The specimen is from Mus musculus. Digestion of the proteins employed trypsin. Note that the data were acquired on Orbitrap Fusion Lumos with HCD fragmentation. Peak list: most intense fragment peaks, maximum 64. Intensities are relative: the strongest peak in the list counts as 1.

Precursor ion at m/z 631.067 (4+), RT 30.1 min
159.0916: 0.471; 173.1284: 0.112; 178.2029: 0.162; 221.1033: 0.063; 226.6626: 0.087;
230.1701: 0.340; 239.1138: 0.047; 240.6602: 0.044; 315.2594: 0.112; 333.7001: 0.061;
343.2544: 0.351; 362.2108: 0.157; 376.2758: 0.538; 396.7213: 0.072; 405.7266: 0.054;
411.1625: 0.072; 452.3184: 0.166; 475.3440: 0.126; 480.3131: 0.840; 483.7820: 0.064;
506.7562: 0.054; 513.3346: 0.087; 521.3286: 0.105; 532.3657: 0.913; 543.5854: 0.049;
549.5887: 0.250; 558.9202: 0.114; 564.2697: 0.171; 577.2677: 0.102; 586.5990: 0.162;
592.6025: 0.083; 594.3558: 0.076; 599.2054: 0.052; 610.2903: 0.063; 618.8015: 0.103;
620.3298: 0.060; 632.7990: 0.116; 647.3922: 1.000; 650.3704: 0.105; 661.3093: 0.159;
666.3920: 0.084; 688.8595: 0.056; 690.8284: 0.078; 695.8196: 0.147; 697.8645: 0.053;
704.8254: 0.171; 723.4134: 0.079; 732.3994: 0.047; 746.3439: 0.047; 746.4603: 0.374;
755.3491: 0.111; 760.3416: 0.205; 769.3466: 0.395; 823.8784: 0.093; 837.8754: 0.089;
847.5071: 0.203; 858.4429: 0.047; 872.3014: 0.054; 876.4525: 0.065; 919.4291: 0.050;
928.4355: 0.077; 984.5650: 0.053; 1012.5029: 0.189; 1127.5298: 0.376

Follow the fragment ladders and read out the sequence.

The precursor appears at m/z 631.067 with charge 4+; its neutral mass is 2520.239 Da.

Start at 19.018 (water plus a proton) and follow the y series from the C-terminus:
y1 376.2758: +357.2580 = K(+229.16)
y2 475.3440: +99.0682 = V
y3 532.3657: +57.0217 = G
y4 647.3922: +115.0265 = D
y5 746.4603: +99.0681 = V
y6 847.5071: +101.0468 = T
y7 984.5650: +137.0579 = H
The last y ion falls 1536.68 short of MH+, which corresponds to a gap, not read here

b series, N-terminal end first, starting from the mass of a proton (1.007):
b1 343.2544: +342.2471 = L/I with the terminal +229.16
b2 480.3131: +137.0587 = H
b3 666.3920: +186.0789 = W
b4 723.4134: +57.0214 = G
b? 1012.5029: +289.0895 = possibly C(+57.02) + E (order not shown)
b? 1127.5298: +115.0269 = D

From b 1127.5298, y 984.5650 and the neutral mass: 410.16 = a gap, not read here

These singly charged ions give only part of the sequence: (tmt)-LHWG[289.0895 Da]D[410.16 Da]HTVDGVK(tmt). L = Leu or Ile.

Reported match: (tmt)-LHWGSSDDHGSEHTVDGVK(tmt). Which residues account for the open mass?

The gap of 289.0895 is SSD, calculated 289.091.
The gap of 410.16 is HGSE, calculated 410.155.
Calculated mass 2520.240 Da; observed 2520.239 Da.

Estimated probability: 99%
Marked peaks: 376.2758 y1, 475.3440 y2, 532.3657 y3, 647.3922 y4, 746.4603 y5, 847.5071 y6, 984.5650 y7, 697.8645 y11^2, 928.4355 y16^2, 343.2544 b1, 480.3131 b2, 240.6602 b2^2, 666.3920 b3, 333.7001 b3^2, 723.4134 b4, 362.2108 b4^2, 405.7266 b5^2, 1012.5029 b7, 506.7562 b7^2, 1127.5298 b8, 564.2697 b8^2, 632.7990 b9^2, 661.3093 b10^2, 704.8254 b11^2, 769.3466 b12^2, 837.8754 b13^2, 558.9202 b13^3, 592.6025 b14^3, 483.7820 y7-H2O^2, 620.3298 y10-H2O^2, 688.8595 y11-H2O^2, 919.4291 y16-H2O^2, 396.7213 b5-H2O^2, 695.8196 b11-H2O^2, 760.3416 b12-H2O^2, 315.2594 a1, 452.3184 a2, 221.1033 HT-H2O internal, 239.1138 HT internal, 411.1625 HGSE internal, 159.0916 immonium W, 230.1701 intact tag